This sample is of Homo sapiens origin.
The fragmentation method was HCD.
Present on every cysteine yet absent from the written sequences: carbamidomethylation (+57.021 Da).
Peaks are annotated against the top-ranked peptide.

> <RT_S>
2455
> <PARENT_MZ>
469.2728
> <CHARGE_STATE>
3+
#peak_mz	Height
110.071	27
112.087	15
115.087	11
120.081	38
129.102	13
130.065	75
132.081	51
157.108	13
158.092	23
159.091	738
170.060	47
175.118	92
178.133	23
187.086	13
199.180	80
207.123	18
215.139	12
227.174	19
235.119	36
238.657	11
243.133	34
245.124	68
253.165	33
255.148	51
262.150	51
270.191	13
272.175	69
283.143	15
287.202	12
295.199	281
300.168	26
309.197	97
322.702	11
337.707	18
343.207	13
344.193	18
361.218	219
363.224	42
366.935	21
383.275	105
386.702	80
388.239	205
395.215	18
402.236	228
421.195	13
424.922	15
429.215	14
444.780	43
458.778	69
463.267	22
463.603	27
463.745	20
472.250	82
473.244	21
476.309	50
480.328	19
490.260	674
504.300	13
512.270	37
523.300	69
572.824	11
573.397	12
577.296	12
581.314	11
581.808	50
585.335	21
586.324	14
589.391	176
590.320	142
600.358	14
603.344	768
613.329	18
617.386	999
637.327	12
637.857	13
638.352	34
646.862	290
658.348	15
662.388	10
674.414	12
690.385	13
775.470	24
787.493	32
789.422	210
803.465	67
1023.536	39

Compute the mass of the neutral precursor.
1404.797 Da, found by subtracting 1.00728 from the m/z and multiplying the difference by 3.

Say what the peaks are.
110.071 (immonium H) | 112.087 (immonium R-17) | 157.108 (y1-18) | 158.092 (y1-17) | 159.091 (immonium W) | 175.118 (y1) | 199.180 (a2) | 207.123 (int(PH-28)) | 215.139 (int(LE-28)) | 227.174 (b2) | 235.119 (int(PH)) | 243.133 (int(LE)) | 245.124 (y2-17) | 262.150 (y2) | 270.191 (int(LR)) | 272.175 (int(WL-28)) | 300.168 (int(WL)) | 309.197 (b5(2+)) | 343.207 (y3-18) | 344.193 (y3-17) | 361.218 (y3) | 383.275 (b3) | 386.702 (y6-17(2+)) | 395.215 (y6(2+)) | 402.236 (b6(2+)) | 421.195 (int(PHW)) | 429.215 (int(WLE)) | 458.778 (b7(2+)) | 463.267 (precursor-18(3+)) | 463.603 (precursor-18(3+) isotope) | 463.745 (y7(2+)) | 472.250 (y4-18) | 480.328 (b4) | 490.260 (y4) | 504.300 (int(LRPH)) | 512.270 (y8(2+)) | 523.300 (b8(2+)) | 577.296 (int(RPHW)) | 581.314 (y9-18(2+)) | 581.808 (y9-17(2+)) | 585.335 (y5-18) | 586.324 (y5-17) | 589.391 (a5) | 590.320 (y9(2+)) | 600.358 (b5-17) | 603.344 (y5) | 617.386 (b5) | 637.857 (y10-18(2+)) | 638.352 (y10-17(2+)) | 646.862 (y10(2+)) | 775.470 (a6) | 789.422 (y6) | 803.465 (b6) | 1023.536 (y8)

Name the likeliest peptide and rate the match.
- LLRPHWLEVSR: 99%